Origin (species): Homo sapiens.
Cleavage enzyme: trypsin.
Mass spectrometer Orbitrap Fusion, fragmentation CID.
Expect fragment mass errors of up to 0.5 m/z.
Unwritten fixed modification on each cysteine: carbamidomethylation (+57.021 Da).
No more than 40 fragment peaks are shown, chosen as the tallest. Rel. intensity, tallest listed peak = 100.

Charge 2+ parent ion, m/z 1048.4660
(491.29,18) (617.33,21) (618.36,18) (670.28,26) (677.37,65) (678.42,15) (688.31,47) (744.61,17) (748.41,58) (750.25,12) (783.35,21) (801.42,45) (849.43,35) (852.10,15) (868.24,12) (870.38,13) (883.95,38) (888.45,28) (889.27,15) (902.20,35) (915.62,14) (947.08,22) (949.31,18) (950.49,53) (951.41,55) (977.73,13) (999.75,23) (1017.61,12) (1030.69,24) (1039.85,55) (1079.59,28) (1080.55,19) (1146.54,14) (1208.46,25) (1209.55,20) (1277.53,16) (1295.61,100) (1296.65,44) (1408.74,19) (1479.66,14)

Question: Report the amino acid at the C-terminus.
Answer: Arginine (R)

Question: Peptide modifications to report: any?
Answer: The answer is no.

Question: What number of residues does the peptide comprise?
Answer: The peptide is 20 residues long.

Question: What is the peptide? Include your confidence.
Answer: AEETGEALSEETTAGEQSTR 0.99

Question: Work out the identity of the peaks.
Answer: 491.29 is y4; 617.33 is b6; 670.28 is b7-18; 677.37 is y6; 678.42 is y6 M+1; 688.31 is b7; 748.41 is y7; 783.35 is b8-18; 801.42 is b8; 849.43 is y8; 870.38 is b9-18; 883.95 is y17^2+; 888.45 is b9; 889.27 is b9 M+1; 950.49 is y9; 1017.61 is b10; 1039.85 is parent-18^2+; 1079.59 is y10; 1080.55 is y10 M+1; 1146.54 is b11; 1208.46 is y11; 1209.55 is y11 M+1; 1277.53 is y12-18; 1295.61 is y12; 1296.65 is y12 M+1; 1408.74 is y13; 1479.66 is y14

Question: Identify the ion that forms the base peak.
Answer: Identity of m/z 1295.61: y12 - the last 12 residues (SEETTAGEQSTR), charge 1+.

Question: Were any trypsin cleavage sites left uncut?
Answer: No site was missed.